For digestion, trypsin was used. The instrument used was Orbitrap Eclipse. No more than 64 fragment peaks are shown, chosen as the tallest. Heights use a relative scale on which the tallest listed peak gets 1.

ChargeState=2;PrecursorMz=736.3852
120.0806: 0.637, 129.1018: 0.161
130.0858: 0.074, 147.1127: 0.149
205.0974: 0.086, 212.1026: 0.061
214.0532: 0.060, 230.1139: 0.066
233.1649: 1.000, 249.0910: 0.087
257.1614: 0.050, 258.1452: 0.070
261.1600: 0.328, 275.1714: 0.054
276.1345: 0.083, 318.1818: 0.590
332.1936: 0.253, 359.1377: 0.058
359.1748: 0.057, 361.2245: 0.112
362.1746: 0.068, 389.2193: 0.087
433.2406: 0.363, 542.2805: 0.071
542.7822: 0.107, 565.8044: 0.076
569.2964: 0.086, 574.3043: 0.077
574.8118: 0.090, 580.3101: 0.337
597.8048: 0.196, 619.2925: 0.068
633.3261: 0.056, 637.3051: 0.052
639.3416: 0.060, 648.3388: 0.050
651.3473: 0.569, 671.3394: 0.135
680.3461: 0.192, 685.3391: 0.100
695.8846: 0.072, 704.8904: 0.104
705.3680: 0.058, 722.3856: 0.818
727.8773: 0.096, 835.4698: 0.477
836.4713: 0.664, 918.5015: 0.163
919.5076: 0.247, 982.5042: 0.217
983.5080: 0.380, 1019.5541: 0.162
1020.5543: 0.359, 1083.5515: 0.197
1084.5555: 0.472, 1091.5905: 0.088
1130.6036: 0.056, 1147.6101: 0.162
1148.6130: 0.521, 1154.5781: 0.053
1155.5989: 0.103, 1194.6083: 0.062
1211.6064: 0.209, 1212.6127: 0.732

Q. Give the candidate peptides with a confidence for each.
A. {"LFGATM[+15.9949]LAAFTGQK": 0.99}

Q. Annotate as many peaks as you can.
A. 147.1127: y1+, 275.1714: y2+, 332.1936: y3+, 433.2406: y4+, 580.3101: y5+, 651.3473: y6+, 722.3856: y7+, 835.4698: y8+, 982.5042: y9+, 1083.5515: y10+, 542.2805: y10++, 1211.6064: y12+, 261.1600: b2+, 318.1818: b3+, 389.2193: b4+, 637.3051: b6+, 129.1018: y1-H2O+, 130.0858: y1-NH3+, 257.1614: y2-H2O+, 258.1452: y2-NH3+, 918.5015: y9-CH4SO+, 1019.5541: y10-CH4SO+, 1147.6101: y12-CH4SO+, 619.2925: b6-H2O+, 233.1649: a2+, 361.2245: a4+, 727.8773: p-NH3++, 205.0974: int. FG, 212.1026: int. GAT-H2O, 230.1139: int. GAT, 249.0910: int. TM[+15.9949], 276.1345: int. FGA, 362.1746: int. TM[+15.9949]L, 120.0806: imm. F

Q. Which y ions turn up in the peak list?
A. y1, y2, y3, y4, y5, y6, y7, y8, y9, y10 and y12.